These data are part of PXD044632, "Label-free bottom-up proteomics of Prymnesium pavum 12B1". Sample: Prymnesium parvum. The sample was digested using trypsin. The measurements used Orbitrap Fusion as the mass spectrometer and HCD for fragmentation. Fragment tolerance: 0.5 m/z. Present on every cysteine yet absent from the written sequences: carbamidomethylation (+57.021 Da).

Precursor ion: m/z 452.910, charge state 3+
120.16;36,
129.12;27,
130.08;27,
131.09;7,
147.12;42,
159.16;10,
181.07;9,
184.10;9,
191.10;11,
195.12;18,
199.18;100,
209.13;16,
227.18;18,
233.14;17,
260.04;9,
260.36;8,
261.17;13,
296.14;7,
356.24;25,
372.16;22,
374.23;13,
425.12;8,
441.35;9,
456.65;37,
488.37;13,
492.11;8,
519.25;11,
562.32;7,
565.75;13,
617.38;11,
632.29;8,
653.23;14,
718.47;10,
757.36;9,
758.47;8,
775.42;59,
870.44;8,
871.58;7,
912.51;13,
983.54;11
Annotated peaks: 120.16: imm. F, 129.12: y1-H2O, 147.12: y1, 199.18: a2, 209.13: b2-H2O, 227.18: b2, 260.36: y2, 356.24: b3-H2O or y3-H2O, 374.23: y3 or b3, 456.65: y8^2, 488.37: y4, 565.75: y10^2, 617.38: y5, 718.47: y6, 775.42: y7, 912.51: y8, 983.54: y9 or b9
Interpretation: LIFAHGTENNLK (confidence 99%)
PTMs: none
Calculated monoisotopic mass: 1355.7197 Da
Matched intensity: 64%
Cleavages seen: 8 of 11
From protein: NAD-dependent epimerase/dehydratase domain-containing protein (AB1Y20_002882, A0AB34J9V3)
Location: 179-190
Species: Prymnesium parvum
Observed mass: 1355.708 Da
Order not shown by the fragments: F3-A4